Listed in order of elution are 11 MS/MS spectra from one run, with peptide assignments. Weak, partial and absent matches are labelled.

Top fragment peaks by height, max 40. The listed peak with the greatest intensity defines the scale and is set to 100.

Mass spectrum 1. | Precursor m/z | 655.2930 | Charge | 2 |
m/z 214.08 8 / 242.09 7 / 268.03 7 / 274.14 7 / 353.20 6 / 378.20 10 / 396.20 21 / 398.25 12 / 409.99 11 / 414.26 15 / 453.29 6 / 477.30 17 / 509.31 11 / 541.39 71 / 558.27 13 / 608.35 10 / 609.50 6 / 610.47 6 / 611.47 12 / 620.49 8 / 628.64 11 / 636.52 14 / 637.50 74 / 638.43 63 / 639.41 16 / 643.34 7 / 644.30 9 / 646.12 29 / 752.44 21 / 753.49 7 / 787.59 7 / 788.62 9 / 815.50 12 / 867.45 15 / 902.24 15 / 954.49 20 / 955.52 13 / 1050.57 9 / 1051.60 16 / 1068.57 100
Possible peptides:
1) (+57.02)-ALNSDGSMSQSR - low, 55%
Peak annotations:
ion	m/z
a2	214.08
b2	242.09
y4	477.30
b5-NH3	541.39
b5	558.27
y5	608.35
y7	752.44
y7 isotope	753.49
b8-H2O	815.50
y8	867.45
y9	954.49
y9 isotope	955.52
y10-H2O	1050.57
y10	1068.57

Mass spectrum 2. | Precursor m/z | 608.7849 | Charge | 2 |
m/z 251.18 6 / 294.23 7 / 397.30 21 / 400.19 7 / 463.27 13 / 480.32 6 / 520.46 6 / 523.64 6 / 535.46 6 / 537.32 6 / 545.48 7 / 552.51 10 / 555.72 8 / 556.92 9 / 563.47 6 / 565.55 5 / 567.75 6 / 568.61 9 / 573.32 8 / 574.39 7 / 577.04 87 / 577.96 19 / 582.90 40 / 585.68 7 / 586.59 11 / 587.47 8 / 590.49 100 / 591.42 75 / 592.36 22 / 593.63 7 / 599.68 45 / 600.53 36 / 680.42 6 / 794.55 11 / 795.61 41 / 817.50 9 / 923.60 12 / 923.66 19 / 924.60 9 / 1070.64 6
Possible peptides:
1) IGNDHSAVEM(+15.99)K - high, 99%
PTMs: oxidation on M10
Monoisotopic mass: 1215.5554 Da
Matched intensity: 18%
Peak annotations:
ion	m/z
y2	294.23
b5-NH3	520.46
b5	537.32
y10²⁺	552.51
p-H2O²⁺	599.68
y6	680.42
b8	794.55
y7	817.50
b9	923.66
b9 isotope	924.60
b10	1070.64

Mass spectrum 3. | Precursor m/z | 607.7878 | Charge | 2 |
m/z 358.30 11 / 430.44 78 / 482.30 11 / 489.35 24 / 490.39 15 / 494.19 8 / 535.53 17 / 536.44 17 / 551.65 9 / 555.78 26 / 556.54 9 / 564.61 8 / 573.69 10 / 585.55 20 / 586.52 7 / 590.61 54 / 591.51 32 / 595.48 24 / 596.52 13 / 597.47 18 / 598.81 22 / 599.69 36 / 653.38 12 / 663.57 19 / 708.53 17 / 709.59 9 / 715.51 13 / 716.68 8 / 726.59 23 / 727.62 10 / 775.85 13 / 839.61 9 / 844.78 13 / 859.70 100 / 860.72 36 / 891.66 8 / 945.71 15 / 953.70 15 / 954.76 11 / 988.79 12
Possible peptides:
1) FNNLEGYETK - medium, 70%
Peak annotations:
ion	m/z
b3-H2O	358.30
b4	489.35
y5	597.47
p-H2O²⁺	598.81
y6-H2O	708.53
y6-H2O isotope	709.59
y6	726.59
y6 isotope	727.62
y7	839.61
y8	953.70
y8 isotope	954.76

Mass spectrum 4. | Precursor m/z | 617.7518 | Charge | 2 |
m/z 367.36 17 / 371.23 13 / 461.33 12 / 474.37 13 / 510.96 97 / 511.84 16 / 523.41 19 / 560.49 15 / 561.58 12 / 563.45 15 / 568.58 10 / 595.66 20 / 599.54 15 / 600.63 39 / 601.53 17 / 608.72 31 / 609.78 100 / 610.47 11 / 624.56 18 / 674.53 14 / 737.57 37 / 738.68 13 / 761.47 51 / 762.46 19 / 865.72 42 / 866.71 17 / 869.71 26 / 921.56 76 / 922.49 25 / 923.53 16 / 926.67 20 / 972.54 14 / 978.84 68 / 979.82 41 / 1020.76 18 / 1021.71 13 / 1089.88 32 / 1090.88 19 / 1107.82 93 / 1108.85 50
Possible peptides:
1) VDVC(+57.02)SNC(+57.02)HPF - high, 99%
PTMs: carbamidomethylation on C4 and carbamidomethylation on C7
Monoisotopic mass: 1233.4907 Da
Matched intensity: 34%
Peak annotations:
ion	m/z
y7²⁺	461.33
b4	474.37
y8²⁺	510.96
y4	560.49
y9²⁺	568.58
p-H2O²⁺	608.72
y5	674.53
y6	761.47
y6 isotope	762.46
y7	921.56
y7 isotope	922.49
b8	972.54
y8	1020.76
y8 isotope	1021.71

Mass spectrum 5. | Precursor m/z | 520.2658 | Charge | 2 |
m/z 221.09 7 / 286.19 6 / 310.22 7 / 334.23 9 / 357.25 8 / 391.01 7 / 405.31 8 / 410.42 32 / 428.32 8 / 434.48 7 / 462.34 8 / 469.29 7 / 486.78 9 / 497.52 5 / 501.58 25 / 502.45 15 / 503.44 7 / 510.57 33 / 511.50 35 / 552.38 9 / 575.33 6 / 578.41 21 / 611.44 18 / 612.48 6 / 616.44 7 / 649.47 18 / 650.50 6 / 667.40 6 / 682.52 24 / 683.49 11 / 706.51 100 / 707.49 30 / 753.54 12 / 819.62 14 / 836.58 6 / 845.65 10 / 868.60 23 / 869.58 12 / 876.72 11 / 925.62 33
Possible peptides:
1) IGDAAFYGPK isolated at M+1 - high, 99%
PTMs: none
Monoisotopic mass: 1037.5182 Da
Matched intensity: 37%
Peak annotations:
ion	m/z
b3	286.19
b4	357.25
b5-H2O	410.42
b5	428.32
p-H2O²⁺	510.57
b6	575.33
y5	611.44
y5 isotope	612.48
y6	682.52
y6 isotope	683.49
y7	753.54
y8	868.60
y8 isotope	869.58
y9	925.62

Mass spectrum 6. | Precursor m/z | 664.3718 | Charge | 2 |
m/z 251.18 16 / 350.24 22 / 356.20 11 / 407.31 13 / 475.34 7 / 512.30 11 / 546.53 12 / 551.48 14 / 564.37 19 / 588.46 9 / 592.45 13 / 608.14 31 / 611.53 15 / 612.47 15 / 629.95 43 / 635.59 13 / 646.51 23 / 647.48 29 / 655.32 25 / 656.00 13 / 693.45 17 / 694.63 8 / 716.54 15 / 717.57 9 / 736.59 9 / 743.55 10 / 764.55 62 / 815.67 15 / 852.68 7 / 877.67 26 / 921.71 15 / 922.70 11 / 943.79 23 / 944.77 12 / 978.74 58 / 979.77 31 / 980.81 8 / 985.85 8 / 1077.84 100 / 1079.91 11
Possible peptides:
1) IHVTIATGQPYK - high, 99%
PTMs: none
Monoisotopic mass: 1326.7296 Da
Matched intensity: 62%
Peak annotations:
ion	m/z
b2	251.18
b3	350.24
y3	407.31
b5-H2O	546.53
b5	564.37
y5	592.45
y11²⁺	608.14
b6	635.59
p-H2O²⁺	655.32
y6	693.45
y6 isotope	694.63
b7	736.59
y7	764.55
y8	877.67
b9	921.71
b9 isotope	922.70
y9	978.74
y9 isotope	979.77
y10	1077.84

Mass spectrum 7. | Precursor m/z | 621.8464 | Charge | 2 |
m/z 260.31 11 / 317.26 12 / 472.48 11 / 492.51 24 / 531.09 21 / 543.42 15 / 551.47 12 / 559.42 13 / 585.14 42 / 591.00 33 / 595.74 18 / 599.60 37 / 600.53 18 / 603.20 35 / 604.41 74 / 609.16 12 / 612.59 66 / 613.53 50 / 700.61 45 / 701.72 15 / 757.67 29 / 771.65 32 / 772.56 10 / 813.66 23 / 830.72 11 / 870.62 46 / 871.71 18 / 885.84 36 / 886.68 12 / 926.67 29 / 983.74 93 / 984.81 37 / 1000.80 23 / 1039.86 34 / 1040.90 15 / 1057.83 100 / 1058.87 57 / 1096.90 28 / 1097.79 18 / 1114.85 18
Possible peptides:
1) (+57.02)-KGDNAPMVIIK - low, 60%
2) K(+57.02)GDNAPMVIIK - very low, 10%
The site of the modification is ambiguous.
Peak annotations for the leading candidate:
ion	m/z
y2	260.31
b4 or y4	472.48
b5	543.42
y6	700.61
y6 isotope	701.72
y7	771.65
y7 isotope	772.56
b8	870.62
b8 isotope	871.71
y8	885.84
y8 isotope	886.68
b9	983.74
b9 isotope	984.81
y9	1000.80
y10	1057.83
y10 isotope	1058.87
b10	1096.90
b10 isotope	1097.79

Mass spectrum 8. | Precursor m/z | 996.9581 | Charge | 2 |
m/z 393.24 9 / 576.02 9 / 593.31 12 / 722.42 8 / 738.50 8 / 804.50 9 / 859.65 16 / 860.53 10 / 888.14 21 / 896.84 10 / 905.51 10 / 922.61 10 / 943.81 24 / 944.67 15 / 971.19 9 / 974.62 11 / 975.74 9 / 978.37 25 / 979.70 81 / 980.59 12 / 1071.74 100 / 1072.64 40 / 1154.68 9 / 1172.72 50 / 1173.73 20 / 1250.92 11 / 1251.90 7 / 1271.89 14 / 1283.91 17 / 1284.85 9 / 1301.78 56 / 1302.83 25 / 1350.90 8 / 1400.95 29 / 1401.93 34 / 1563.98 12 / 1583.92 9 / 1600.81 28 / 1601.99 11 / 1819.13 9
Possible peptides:
1) NSNNYVETPDHTIDAFR - high, 99%
PTMs: none
Monoisotopic mass: 1991.8973 Da
Matched intensity: 61%
Peak annotations:
ion	m/z
b5	593.31
y6	722.42
b7-NH3	804.50
y7	859.65
y7 isotope	860.53
y15²⁺	896.84
b8-NH3	905.51
b8	922.61
y8	974.62
y8 isotope	975.74
y9	1071.74
y9 isotope	1072.64
y10-H2O	1154.68
y10	1172.72
y10 isotope	1173.73
y11	1301.78
y11 isotope	1302.83
y12	1400.95
y13	1563.98
b14-NH3	1583.92
b14	1600.81
b14 isotope	1601.99

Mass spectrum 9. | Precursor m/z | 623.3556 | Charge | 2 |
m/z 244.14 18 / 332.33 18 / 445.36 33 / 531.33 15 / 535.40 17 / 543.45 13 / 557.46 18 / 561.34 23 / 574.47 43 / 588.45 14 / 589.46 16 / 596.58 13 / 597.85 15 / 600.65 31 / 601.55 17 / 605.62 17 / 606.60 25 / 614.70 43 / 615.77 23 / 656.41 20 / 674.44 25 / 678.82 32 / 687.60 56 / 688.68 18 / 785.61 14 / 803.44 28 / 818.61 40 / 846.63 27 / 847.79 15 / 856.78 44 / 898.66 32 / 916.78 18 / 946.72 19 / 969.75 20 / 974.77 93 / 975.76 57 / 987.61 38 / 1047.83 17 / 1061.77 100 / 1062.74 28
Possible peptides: not identified

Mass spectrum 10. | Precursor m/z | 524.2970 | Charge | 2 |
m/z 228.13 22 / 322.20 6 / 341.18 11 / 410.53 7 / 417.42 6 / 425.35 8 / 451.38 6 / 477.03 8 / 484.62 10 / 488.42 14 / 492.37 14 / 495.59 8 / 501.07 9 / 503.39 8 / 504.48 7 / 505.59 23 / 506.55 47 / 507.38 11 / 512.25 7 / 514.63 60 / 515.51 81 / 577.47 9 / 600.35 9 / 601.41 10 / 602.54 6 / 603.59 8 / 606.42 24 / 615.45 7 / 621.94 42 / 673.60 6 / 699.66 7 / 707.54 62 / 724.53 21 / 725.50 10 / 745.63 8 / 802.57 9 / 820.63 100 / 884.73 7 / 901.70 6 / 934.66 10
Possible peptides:
1) LNLTNTMLK - high, 99%
PTMs: none
Monoisotopic mass: 1046.5794 Da
Matched intensity: 48%
Peak annotations:
ion	m/z
b2	228.13
b3	341.18
b4-NH3	425.35
y4	492.37
p-H2O²⁺	515.51
y5	606.42
y6	707.54
y7-H2O	802.57
y7	820.63
b8-NH3	884.73
b8	901.70
y8	934.66

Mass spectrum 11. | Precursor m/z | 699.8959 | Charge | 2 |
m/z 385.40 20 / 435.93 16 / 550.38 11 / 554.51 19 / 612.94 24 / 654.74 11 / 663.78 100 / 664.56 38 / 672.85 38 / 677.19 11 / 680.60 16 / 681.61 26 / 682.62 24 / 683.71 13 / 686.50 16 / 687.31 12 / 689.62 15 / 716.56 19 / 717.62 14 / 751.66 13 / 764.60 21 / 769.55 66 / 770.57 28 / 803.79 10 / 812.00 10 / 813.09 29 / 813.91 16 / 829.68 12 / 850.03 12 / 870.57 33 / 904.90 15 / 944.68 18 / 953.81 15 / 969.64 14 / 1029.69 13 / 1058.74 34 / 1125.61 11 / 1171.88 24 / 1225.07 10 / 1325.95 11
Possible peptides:
1) LNINDIDIELVK - medium, 75%
Peak annotations:
ion	m/z
y6	716.56
y7	829.68
y8	944.68
y9	1058.74
y10	1171.88

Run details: The study's record names Mycoplasmoides genitalium G37 and Mycoplasma mycoides subsp. capri str. GM12. Experimental condition: strain: JCVI-Syn3A; material: membrane-enriched cell fraction; genotype: synthetic minimal genome; medium: SP4 medium with 3 mg/mL maltose; time: stationary phase; extract: trypsin/Lys-C digest, C18 cleanup. Proteins were subjected to digestion with trypsin. Measured on LTQ Orbitrap Velos Pro. Fragment m/z values are accurate only to about 0.5.